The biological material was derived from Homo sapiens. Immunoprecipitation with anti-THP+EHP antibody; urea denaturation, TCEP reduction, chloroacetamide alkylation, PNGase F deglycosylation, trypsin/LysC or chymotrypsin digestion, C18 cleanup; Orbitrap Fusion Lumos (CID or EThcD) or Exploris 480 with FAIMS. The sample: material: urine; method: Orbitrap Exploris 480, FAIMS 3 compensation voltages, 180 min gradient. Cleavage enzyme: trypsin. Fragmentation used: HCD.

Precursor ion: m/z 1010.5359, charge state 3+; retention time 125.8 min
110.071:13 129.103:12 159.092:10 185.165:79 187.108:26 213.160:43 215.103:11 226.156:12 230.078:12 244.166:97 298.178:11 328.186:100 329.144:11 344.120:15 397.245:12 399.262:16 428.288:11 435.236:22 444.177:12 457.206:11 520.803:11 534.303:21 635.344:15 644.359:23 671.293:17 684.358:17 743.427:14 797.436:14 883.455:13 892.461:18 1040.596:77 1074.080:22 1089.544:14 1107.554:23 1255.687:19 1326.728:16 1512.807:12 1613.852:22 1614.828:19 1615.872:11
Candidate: VLDVNDNIPSIHVTWASQPSLVSEALPK [0.90]
Elemental formula: C136H217N35O43
Theoretical neutral mass: 3028.5870 Da
Mass error: -0.4 ppm
Explained intensity: 81%
Bonds covered: 12 of 27
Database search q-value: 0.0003
Source protein: Protocadherin-12 (PCDH12, Q9NPG4)
Precursor neutral mass: 3028.586 Da
Peaks accounted for:
244.166  y2
428.288  y4
644.359  y6
743.427  y7
1040.596  y10
520.803  y10^2+
1255.687  y12
1326.728  y13
1512.807  y14
1613.852  y15
1074.080  y20^2+
213.160  b2
328.186  b3
883.455  b8
129.103  y1-H2O
226.156  y2-H2O
185.165  a2
187.108  internal VS
215.103  internal DV
230.078  internal ND
298.178  internal IPS
329.144  internal DVN
344.120  internal NDN
397.245  internal PSLV
435.236  internal PSIH
457.206  internal NDNI
534.303  internal PSIHV
110.071  immonium H
159.092  immonium W